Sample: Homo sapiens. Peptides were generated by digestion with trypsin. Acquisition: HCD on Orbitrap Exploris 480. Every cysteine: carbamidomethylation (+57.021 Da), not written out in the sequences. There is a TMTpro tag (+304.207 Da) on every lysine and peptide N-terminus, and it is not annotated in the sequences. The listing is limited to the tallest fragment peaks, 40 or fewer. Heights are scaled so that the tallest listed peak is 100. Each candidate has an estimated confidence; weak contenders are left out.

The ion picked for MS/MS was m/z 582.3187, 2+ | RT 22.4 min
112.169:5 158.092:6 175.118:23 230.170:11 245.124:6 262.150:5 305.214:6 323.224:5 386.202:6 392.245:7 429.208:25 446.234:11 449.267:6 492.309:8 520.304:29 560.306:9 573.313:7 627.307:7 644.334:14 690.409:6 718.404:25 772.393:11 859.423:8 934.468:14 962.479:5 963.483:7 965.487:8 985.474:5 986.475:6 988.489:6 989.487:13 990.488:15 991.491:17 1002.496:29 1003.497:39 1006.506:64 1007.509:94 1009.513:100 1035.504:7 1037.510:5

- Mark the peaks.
  b3 = 520.304, y4-NH3 = 429.208, b5 = 718.404, y1 = 175.118, y6 = 644.334, y4 = 446.234, y8 = 772.393, a3 = 492.309, y6-NH3 = 627.307, b1 = 392.245, precursor-H2O²⁺ = 573.313, y1-NH3 = 158.092, y2-NH3 = 245.124, b2 = 449.267, a5 = 690.409, tag ion = 305.214, y2 = 262.150

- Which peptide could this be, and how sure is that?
  SGAPTPSSR (confidence 99%)

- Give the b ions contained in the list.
  b1, b2, b3 and b5.

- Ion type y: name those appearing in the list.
  y1, y2, y4, y6 and y8.